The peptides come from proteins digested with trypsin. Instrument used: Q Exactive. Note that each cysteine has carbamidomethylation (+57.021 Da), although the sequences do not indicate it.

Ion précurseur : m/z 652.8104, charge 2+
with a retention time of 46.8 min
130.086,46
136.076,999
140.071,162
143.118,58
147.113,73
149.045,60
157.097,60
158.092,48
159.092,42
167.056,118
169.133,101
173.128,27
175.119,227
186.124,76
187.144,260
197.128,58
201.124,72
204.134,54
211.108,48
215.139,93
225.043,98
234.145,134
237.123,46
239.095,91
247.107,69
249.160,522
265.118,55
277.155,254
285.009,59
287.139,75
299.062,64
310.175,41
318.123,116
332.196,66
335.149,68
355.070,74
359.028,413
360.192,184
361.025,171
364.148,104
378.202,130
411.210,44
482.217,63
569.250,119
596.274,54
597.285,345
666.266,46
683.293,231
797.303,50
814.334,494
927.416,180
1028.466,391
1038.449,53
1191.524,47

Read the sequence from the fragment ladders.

Precursor at m/z 652.8104 and 2+, hence neutral mass 1303.606 Da.

Here is the y series, read from the C-terminus and starting from water plus a proton (19.018):
y1 175.119: +156.101 = R
y2 335.149: +160.030 = C(+57.02)
y3 482.217: +147.068 = F
y4 569.250: +87.033 = S
y5 683.293: +114.043 = N
y6 814.334: +131.041 = M
y7 927.416: +113.082 = L/I
y8 1028.466: +101.050 = T
y9 1191.524: +163.058 = Y
Between the last y ion and the whole peptide (MH+): 113.09 = L/I

Reading from the N-terminal end, the b series starts at a proton (1.007):
b2 277.155: +276.148 = maybe L/I + Y; order not shown
b3 378.202: +101.047 = T

Match = LYTIMNSFCR, mass (calc.) = 1303.605 Da. Note that the steps do not separate L from I.

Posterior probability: 99%
Peak assignments: 136.076: imm Y; 158.092: y1-NH3; 175.119: y1; 187.144: int TI-CO; 197.128: int TI-H2O; 215.139: int TI; 237.123: int YT-CO; 247.107: int YT-H2O; 249.160: a2; 265.118: int YT; 277.155: b2; 318.123: y2-NH3; 335.149: y2; 360.192: b3-H2O; 378.202: b3; 482.217: y3; 569.250: y4; 596.274: y9^2+; 666.266: y5-NH3; 683.293: y5; 797.303: y6-NH3; 814.334: y6; 927.416: y7; 1028.466: y8; 1191.524: y9